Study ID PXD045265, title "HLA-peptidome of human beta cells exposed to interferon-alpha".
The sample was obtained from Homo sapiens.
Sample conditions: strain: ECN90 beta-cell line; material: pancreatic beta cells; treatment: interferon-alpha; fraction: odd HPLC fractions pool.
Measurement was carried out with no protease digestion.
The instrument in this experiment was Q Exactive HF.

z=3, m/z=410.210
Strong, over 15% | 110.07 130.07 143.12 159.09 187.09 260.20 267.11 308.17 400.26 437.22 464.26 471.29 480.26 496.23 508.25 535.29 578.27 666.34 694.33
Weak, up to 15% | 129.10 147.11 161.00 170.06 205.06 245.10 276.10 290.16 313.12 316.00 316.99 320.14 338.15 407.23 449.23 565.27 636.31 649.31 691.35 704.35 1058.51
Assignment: AVHEAWAGM[+15.9949]LK, probability 0.99
Modified residues: oxidation on M9
Calculated monoisotopic mass: 1227.6070 Da
Matched intensity: 79%
Bond coverage: 9 of 10
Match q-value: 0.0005
From protein: Protein canopy homolog 4 (CNPY4, Q8N129)
Organism: Homo sapiens
Precursor neutral mass: 1227.608 Da
Order not fixed by the main ion series: A1-V2
Marked peaks:
110.07 H immonium
129.10 y1-H2O
143.12 a2
147.11 y1
159.09 W immonium
205.06 internal GM[+15.9949]
260.20 y2
267.11 internal HE
276.10 internal AGM[+15.9949]
290.16 b3-H2O
308.17 b3
320.14 internal HEA-H2O
338.15 internal HEA
400.26 y4-CH4SO
407.23 y3
437.22 b4
464.26 y4
471.29 y5-CH4SO
480.26 a5
508.25 b5
535.29 y5
666.34 a6
694.33 b6
704.35 y6-NH3
1058.51 y9